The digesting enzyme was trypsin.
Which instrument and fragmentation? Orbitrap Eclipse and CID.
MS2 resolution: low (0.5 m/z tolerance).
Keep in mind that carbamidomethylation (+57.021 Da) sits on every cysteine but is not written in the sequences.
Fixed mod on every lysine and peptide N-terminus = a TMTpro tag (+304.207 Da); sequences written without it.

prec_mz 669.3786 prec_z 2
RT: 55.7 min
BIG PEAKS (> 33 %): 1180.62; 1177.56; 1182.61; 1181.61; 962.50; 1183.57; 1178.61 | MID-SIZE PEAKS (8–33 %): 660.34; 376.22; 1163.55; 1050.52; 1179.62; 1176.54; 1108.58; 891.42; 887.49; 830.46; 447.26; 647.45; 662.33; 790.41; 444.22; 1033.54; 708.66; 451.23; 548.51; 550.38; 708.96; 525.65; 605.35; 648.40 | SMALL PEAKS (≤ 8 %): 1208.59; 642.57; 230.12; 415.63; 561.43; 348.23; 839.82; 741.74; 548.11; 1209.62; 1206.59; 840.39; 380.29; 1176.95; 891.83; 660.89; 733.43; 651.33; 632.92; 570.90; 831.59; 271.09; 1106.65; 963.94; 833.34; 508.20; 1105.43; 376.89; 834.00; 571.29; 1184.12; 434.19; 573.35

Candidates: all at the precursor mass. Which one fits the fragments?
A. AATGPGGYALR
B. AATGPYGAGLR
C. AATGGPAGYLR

The answer is C.

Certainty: 99%
What each peak is: 271.09: y2-NH3; 348.23: a1; 376.22: b1; 434.19: y3-NH3; 447.26: b2; 451.23: y3; 508.20: y4; 605.35: b4; 660.34: p-H2O 2+; 662.33: b5; 733.43: y7; 790.41: y8; 830.46: b7; 831.59: b7 isotope; 887.49: b8; 891.42: y9; 962.50: y10; 1050.52: b9; 1163.55: b10